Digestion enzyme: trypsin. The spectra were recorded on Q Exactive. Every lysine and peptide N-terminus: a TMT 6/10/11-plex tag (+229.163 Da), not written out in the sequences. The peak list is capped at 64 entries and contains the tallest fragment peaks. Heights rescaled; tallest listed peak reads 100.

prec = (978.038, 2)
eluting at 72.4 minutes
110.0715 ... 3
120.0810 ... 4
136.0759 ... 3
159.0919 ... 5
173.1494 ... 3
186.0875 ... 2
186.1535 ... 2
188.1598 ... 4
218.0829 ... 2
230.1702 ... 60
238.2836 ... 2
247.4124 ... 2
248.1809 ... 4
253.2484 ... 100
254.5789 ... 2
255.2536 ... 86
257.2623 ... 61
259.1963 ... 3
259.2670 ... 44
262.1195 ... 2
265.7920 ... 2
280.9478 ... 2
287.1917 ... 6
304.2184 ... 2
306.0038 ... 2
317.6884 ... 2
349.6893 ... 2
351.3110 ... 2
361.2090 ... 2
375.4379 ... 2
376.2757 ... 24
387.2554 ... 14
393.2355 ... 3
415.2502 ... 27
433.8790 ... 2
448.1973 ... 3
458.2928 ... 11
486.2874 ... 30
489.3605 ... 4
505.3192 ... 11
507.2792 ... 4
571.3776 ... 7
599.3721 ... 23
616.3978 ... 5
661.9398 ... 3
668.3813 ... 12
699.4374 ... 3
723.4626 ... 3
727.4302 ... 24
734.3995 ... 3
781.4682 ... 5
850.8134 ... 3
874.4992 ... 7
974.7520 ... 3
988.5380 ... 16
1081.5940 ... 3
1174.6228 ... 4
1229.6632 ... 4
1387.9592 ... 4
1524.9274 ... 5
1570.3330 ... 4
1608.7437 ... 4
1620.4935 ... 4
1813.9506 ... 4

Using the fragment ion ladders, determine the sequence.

Charge 2+ and m/z 978.038 put the neutral mass of the precursor at 1954.061 Da.

y ions read from the C-terminal end; the starting point is water plus a proton (19.018):
y1 376.2757: +357.2579 = K(+229.16)
y2 505.3192: +129.0435 = E
y3 668.3813: +163.0621 = Y
y4 781.4682: +113.0869 = L/I
y6 1081.5940: +300.1258 = a gap that could be H + Y, or N + W
From the final y ion to the full peptide (MH+): 873.47 = a gap (residues unknown)

Start at 1.007 (a proton) and follow the b series from the N-terminus:
b1 287.1917: +286.1844 = G with the terminal +229.16
b2 415.2502: +128.0585 = Q
b3 486.2874: +71.0372 = A
b4 599.3721: +113.0847 = L/I
b5 727.4302: +128.0581 = Q
b6 874.4992: +147.0690 = F
b7 988.5380: +114.0388 = N
b8 1174.6228: +186.0848 = W

Peptide matched to the spectrum: GQALQFNWLYEK, computed mass 1954.072 Da. These steps cannot tell L from I.

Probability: 0.90
Ions assigned: whole tag (230.1702), b3 (486.2874), b2 (415.2502), b5 (727.4302), y1 (376.2757), b4 (599.3721), b7 (988.5380), a2 (387.2554), y3 (668.3813), y2 (505.3192), a3 (458.2928), a4 (571.3776), b6 (874.4992), b1 (287.1917), y4 (781.4682), W immonium (159.0919), F immonium (120.0810), b8 (1174.6228), y6 (1081.5940), Y immonium (136.0759), a1 (259.1963), int(FNW) (448.1973), a5 (699.4374)